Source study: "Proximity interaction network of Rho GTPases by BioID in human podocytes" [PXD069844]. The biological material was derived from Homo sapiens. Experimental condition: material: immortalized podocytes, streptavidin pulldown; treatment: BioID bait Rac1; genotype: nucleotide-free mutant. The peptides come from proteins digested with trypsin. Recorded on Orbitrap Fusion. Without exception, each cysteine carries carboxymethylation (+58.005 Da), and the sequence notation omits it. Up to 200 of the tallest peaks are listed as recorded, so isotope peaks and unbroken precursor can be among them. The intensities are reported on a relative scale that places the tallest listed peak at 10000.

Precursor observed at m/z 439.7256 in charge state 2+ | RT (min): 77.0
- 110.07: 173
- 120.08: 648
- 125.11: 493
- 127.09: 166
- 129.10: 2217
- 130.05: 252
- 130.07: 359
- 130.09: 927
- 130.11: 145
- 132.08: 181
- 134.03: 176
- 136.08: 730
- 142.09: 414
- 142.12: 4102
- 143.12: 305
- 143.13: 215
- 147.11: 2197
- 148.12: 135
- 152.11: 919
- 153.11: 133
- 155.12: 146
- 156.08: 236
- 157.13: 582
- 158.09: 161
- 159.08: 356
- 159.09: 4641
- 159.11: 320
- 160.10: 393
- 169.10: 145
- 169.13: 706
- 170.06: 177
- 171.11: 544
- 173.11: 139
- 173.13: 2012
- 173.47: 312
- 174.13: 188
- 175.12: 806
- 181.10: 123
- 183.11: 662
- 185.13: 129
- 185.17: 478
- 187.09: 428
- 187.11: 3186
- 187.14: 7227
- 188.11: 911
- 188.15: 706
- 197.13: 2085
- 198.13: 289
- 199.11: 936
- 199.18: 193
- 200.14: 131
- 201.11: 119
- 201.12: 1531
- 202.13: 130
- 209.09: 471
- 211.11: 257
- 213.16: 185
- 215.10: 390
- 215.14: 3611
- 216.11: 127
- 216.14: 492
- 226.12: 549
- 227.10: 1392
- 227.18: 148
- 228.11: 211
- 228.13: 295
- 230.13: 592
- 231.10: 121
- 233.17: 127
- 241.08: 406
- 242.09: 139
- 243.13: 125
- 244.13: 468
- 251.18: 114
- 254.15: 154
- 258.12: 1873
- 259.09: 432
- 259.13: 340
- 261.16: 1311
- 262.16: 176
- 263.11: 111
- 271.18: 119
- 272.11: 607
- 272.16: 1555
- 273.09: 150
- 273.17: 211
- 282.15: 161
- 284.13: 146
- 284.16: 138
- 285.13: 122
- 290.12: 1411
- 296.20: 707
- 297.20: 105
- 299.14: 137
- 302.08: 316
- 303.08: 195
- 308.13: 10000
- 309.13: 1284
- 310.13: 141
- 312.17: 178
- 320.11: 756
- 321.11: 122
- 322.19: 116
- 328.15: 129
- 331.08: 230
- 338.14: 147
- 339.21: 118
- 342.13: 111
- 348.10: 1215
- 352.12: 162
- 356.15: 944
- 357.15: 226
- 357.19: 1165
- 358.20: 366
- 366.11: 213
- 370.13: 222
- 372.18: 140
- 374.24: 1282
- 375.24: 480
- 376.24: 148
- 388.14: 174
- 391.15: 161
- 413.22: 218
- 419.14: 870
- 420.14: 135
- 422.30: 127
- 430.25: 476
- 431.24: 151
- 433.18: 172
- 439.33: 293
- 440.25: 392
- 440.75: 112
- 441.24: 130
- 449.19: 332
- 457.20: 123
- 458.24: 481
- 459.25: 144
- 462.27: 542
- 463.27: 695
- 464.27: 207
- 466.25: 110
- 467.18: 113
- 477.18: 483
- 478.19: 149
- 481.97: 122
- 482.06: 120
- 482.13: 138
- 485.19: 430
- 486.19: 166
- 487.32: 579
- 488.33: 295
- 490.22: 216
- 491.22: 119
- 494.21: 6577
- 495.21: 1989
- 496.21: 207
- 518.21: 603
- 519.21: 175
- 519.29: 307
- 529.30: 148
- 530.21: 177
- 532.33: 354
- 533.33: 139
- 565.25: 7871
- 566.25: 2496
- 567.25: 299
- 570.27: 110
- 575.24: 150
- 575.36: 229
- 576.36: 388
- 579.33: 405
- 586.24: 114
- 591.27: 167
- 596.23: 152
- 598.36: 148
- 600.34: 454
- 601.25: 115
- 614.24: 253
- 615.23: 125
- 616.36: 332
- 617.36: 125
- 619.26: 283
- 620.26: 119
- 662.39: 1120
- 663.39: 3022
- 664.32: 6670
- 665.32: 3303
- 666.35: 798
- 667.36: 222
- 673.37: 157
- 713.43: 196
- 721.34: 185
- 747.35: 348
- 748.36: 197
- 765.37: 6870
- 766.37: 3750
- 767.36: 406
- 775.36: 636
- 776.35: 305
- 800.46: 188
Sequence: ITVAWCK (confidence 99%)
Modified residues: only the fixed ones | Molecular formula: C40H63N9O11S | Share of listed intensity explained: 65% | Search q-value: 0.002 | Taxon: Homo sapiens | Residues whose order the peaks leave open: none
Matched peaks: y(2) at 308.13; y(4) at 565.25; a(2) at 187.14; y(6) at 765.37; y(5) at 664.32; y(3) at 494.21; imm W at 159.09; y(6) isotope at 766.37; b(2) at 215.14; y(5) isotope at 665.32; y(4) isotope at 566.25; y(1)-H2O at 129.10; y(1) at 147.11; b(2)-H2O at 197.13; internal-TV-CO at 173.13; y(3) isotope at 495.21; internal-AW at 258.12; internal-TVA at 272.16; internal-TV at 201.12; y(2)-H2O at 290.12; y(2) isotope at 309.13; internal-WC at 348.10; internal-VAW at 357.19; y(1)-NH3 at 130.09; internal-AWC at 419.14; internal-WC-CO at 320.11; b(3)-H2O at 296.20; a(2) isotope at 188.15; internal-TV-H2O at 183.11; internal-VAWC at 518.21; internal-AW-CO at 230.13; internal-VA at 171.11; b(2) isotope at 216.14; y(3)-NH3 at 477.18; internal-TVAW at 458.24; y(6) 2nd isotope at 767.36; imm W isotope at 160.10; internal-VAW isotope at 358.20; y(6)-H2O at 747.35; internal-AW isotope at 259.13; internal-VA-CO at 143.12; y(4) 2nd isotope at 567.25; b(2)-H2O isotope at 198.13; internal-TVA isotope at 273.17; y(3) 2nd isotope at 496.21; y(6)-H2O isotope at 748.36; internal-TV-CO isotope at 174.13; internal-VAWC isotope at 519.21; internal-TVA-H2O at 254.15; y(3)-NH3 isotope at 478.19; internal-TVAW isotope at 459.25; y(1) isotope at 148.12; internal-AWC isotope at 420.14; internal-TV isotope at 202.13; internal-WC-CO isotope at 321.11; b(3)-H2O isotope at 297.20